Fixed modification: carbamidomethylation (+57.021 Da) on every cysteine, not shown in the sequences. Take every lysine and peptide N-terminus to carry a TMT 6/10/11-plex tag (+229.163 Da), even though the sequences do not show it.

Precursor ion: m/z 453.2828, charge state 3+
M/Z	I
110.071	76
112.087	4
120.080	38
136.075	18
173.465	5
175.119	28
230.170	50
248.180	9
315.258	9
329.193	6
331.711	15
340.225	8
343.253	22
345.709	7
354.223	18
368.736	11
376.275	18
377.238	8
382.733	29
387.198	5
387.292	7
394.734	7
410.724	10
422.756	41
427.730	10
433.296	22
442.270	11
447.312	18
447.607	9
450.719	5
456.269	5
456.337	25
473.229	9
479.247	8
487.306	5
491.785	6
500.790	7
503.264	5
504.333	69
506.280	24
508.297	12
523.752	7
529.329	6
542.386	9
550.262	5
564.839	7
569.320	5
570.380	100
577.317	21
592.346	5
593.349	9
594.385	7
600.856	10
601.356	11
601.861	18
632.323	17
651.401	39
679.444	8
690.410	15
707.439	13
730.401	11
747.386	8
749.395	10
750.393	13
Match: unassigned

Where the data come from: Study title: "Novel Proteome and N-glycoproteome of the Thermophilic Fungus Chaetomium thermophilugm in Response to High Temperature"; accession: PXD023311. The material is from Thermochaetoides thermophila. Recorded for this sample: strain: CGMCC 3.17990; material: mycelium; medium: CCM medium; time: 3 days growth; temperature: 30, 50 and 55 °C mixed in one TMT set; fraction: 8. The proteins underwent trypsin digestion. Spectra were recorded on Q Exactive Plus using HCD fragmentation.